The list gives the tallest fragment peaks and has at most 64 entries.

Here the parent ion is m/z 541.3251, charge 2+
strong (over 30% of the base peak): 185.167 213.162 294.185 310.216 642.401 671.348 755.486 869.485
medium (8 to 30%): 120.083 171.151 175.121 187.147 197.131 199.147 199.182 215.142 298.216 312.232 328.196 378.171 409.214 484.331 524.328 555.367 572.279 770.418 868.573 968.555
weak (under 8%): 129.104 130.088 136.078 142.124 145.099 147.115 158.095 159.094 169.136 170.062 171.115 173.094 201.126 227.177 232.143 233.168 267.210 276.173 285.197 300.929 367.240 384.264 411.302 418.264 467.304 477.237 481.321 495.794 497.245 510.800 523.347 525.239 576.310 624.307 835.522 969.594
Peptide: IVVVVYDFK
Match confidence: very high, 99%
Runners-up: none close
Modified residues: none; Elemental formula: C54H84N10O13; Calculated mass: 1080.6219 Da; Error: +12.7 ppm; Explained intensity: 53%; Bonds covered: 8 of 8; Observed mass: 1080.636 Da; Residues whose order the peaks leave open: none
Annotation:
120.083  F immonium
129.104  y1-H2O
130.088  y1-NH3
136.078  Y immonium
147.115  y1
171.151  int. VV-CO
185.167  a2
199.147  int. VV
213.162  b2
276.173  y2-H2O
294.185  y2
298.216  int. VVV
312.232  b3
378.171  int. VYD
409.214  y3
411.302  b4
477.237  int. VVYD
525.239  int. VYDF
572.279  y4
671.348  y5
770.418  y6
869.485  y7
968.555  y8

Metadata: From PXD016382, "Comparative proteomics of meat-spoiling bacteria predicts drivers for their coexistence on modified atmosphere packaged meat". Peptides were produced with trypsin as the protease. Measured on Q Exactive HF-X (HCD).